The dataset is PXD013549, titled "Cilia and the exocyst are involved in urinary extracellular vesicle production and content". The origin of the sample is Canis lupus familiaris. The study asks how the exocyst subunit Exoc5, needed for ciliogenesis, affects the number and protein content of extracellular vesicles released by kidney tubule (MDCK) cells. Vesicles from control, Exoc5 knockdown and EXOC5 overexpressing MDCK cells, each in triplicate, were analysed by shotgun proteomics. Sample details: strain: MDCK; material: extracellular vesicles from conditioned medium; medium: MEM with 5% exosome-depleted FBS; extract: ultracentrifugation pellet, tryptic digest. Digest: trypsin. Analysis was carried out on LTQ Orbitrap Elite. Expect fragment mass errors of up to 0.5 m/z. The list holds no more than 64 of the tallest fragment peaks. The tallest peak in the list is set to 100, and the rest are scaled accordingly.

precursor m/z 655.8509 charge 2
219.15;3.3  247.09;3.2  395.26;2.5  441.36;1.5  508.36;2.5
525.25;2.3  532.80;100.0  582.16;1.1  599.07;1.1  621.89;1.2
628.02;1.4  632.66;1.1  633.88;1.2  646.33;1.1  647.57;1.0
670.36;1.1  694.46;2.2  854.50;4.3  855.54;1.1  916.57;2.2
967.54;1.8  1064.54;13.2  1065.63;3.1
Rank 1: FVPLC[+57.0215]SVLYGR
P(correct): 99%
Lower-ranked matches: none close
Matched intensity: 90% | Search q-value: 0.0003 | Protein: ADP-ribosyl cyclase/cyclic ADP-ribose hydrolase (BST1, A0A8C0SEW5) | Residues: 120-130 | Measured neutral mass: 1309.687 Da | Residues whose order the peaks leave open: F1-V2, P3-L4, S6-V7, Y9-R11
Explained peaks:
* 219.15 = a2
* 247.09 = b2
* 395.26 = y3
* 508.36 = y4
* 532.80 = y9++
* 694.46 = y6
* 854.50 = y7
* 855.54 = y7 13C
* 916.57 = b8
* 1064.54 = y9
* 1065.63 = y9 13C